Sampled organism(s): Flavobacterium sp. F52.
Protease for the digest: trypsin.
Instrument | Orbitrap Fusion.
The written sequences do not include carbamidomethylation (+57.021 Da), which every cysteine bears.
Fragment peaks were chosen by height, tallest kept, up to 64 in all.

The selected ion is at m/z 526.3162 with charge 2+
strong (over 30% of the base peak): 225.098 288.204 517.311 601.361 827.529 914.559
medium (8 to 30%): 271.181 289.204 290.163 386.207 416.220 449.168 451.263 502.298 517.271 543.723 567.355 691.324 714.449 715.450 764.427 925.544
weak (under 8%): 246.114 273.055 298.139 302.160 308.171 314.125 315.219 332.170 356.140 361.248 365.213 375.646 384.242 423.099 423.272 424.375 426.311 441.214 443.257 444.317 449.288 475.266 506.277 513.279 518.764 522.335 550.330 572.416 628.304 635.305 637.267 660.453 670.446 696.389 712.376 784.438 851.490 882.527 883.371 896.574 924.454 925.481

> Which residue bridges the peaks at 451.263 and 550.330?
Subtraction gives 99.067, which matches the residue mass of valine (V) (99.068).

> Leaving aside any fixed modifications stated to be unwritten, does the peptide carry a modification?
None to report.

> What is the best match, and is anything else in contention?
HSLIVVDLR
Estimated probability: 0.99
Other candidates: none in contention

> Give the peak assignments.
225.098 (b2); 271.181 (y2-NH3); 288.204 (y2); 386.207 (y3-NH3); 423.272 (a4); 451.263 (b4); 502.298 (y4); 517.311 (p-H2O^2); 522.335 (a5); 550.330 (b5); 601.361 (y5); 714.449 (y6); 764.427 (b7); 827.529 (y7); 896.574 (y8-H2O); 914.559 (y8)

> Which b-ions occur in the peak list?
b2, b4, b5 and b7.